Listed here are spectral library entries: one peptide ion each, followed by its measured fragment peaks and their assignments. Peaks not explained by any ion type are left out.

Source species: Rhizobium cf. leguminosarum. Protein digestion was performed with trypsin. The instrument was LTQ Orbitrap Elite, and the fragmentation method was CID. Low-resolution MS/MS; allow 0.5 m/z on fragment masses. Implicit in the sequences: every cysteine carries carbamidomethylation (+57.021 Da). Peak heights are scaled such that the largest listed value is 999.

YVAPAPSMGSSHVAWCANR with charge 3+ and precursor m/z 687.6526
```text
mz:262.86 int:140 "b2"
mz:333.99 int:107 "b3"
mz:520.27 int:22 "y4"
mz:576.53 int:237 "y16^3"
mz:600.34 int:755 "y17^3"
mz:678.23 int:44 "b14^2"
mz:777.17 int:24 "y6"
mz:780.19 int:126 "y14^2"
mz:816.06 int:47 "y15^2"
mz:864.72 int:999 "y16^2"
mz:900.26 int:839 "y17^2"
mz:949.37 int:29 "y18^2"
```
Conf.: very strong

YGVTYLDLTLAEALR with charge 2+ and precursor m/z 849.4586
```text
mz:359.04 int:126 "y3"
mz:403.02 int:85 "b4-H2O"
mz:488.04 int:368 "y4"
mz:556.03 int:79 "a5"
mz:559.11 int:582 "y5"
mz:566.05 int:106 "b5-H2O"
mz:584.02 int:171 "b5"
mz:672.21 int:436 "y6"
mz:679.10 int:227 "b6-H2O"
mz:697.15 int:150 "b6"
mz:739.30 int:68 "y13^2"
mz:773.27 int:578 "y7"
mz:774.24 int:106 "y7 13C"
mz:812.19 int:124 "b7"
mz:886.42 int:370 "y8"
mz:887.46 int:92 "y8 13C"
mz:907.25 int:142 "b8-H2O"
mz:925.28 int:158 "b8"
mz:1001.38 int:999 "y9"
mz:1002.37 int:137 "y9 13C"
mz:1008.38 int:232 "b9-H2O"
mz:1026.35 int:192 "b9"
mz:1114.46 int:929 "y10"
mz:1115.52 int:168 "y10 13C"
mz:1121.38 int:307 "b10-H2O"
mz:1139.38 int:103 "b10"
mz:1140.46 int:73 "b10 13C"
mz:1192.40 int:121 "b11-H2O"
mz:1210.39 int:220 "b11"
mz:1277.52 int:536 "y11"
mz:1278.54 int:143 "y11 13C"
mz:1321.39 int:75 "b12-H2O"
mz:1378.61 int:409 "y12"
mz:1410.46 int:141 "b13"
mz:1523.59 int:102 "b14"
```
Conf.: very strong

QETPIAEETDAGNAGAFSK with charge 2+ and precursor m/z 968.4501
```text
mz:380.99 int:130 "y3"
mz:509.14 int:129 "y5"
mz:552.17 int:198 "b5-NH3"
mz:553.18 int:83 "b5-NH3 13C"
mz:580.10 int:179 "y6"
mz:623.18 int:240 "b6-NH3"
mz:694.18 int:82 "y7"
mz:734.18 int:81 "y8-NH3"
mz:751.19 int:533 "y8"
mz:769.31 int:81 "b7"
mz:789.76 int:595 "y16^2"
mz:822.27 int:462 "y9"
mz:823.27 int:290 "y9 13C"
mz:840.23 int:432 "y17^2"
mz:881.21 int:149 "b8-NH3"
mz:898.29 int:82 "b8"
mz:937.35 int:317 "y10"
mz:938.35 int:126 "y10 13C"
mz:959.42 int:999 "precursor-H2O^2"
mz:1038.37 int:383 "y11"
mz:1096.38 int:134 "b10-H2O"
mz:1114.31 int:110 "b10"
mz:1167.39 int:735 "y12"
mz:1168.40 int:570 "y12 13C"
mz:1296.46 int:593 "y13"
mz:1297.41 int:411 "y13 13C"
mz:1367.47 int:588 "y14"
mz:1368.46 int:541 "y14 13C"
mz:1538.63 int:144 "b16-NH3"
mz:1555.57 int:112 "b16"
mz:1577.66 int:585 "y16"
mz:1578.64 int:521 "y16 13C"
mz:1678.65 int:174 "y17"
mz:1679.60 int:196 "y17 13C"
mz:1684.67 int:91 "b17-H2O"
mz:1685.55 int:119 "b17-NH3"
```
Conf.: very strong